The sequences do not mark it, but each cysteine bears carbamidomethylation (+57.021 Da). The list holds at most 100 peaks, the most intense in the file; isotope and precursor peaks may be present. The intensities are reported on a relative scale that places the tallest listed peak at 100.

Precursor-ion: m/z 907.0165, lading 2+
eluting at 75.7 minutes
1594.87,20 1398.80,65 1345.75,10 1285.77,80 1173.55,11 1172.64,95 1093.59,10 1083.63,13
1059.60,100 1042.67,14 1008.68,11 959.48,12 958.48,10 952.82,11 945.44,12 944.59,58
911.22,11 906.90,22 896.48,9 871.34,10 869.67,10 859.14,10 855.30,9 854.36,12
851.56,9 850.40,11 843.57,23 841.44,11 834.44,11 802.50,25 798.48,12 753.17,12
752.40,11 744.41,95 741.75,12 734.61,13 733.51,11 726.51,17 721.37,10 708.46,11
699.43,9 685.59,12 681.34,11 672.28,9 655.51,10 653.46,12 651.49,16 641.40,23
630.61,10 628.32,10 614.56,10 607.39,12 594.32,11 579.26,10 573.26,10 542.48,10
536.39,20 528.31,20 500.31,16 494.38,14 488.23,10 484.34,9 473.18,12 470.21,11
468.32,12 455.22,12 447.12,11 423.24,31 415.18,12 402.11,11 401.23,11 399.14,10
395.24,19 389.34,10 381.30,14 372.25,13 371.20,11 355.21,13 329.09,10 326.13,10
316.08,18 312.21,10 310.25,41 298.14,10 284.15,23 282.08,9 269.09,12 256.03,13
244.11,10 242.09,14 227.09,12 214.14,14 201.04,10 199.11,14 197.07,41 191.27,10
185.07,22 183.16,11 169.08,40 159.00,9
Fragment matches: 185.07 = y1 +R(+10), 744.41 = y5, 843.57 = y6 +V, 944.59 = y7 +T, 1059.60 = y8 +D, 1172.64 = y9 +L, 1285.77 = y10 +L, 1398.80 = y11 +L, 1594.87 = y13 +PV, 316.08 = b3 +AFP, 415.18 = b4 +V, 528.31 = b5 +L, 641.40 = b6 +L, 201.04 = b2-H2O, 500.31 = a5, 298.14 = b3-H2O or y2, 159.00 = immonium W, 945.44 = y7 M+1, 1173.55 = y9 M+1
Assignment: AFPVLLLDTVPWYLR(+10)
Assignment confidence: 99%
Mods: a heavy SILAC label on R15
Chemical formula: C84[13C]6H135N15[15N]4O20
Intensity explained: 39%
Cleavages seen: 10 of 14
Protein's organism: Homo sapiens
Measured neutral mass: 1812.018 Da
Residues whose order the peaks leave open: A1-F2, P11-L14

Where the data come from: The analysed material came from Homo sapiens. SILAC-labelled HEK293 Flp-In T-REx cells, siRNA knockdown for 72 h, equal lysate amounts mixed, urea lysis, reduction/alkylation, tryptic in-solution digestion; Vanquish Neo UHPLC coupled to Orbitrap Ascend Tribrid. Sample details: strain: HEK293 Flp-In T-REx; material: whole cell lysate; medium: SILAC DMEM high glucose with 10% dialyzed FBS; time: 72 h after siRNA transfection; silac mix: TRABD siRNA versus non-targeting siRNA. Digestion was done with trypsin. Spectra from Orbitrap Ascend, fragmentation method HCD. Fragment tolerance: 0.5 m/z.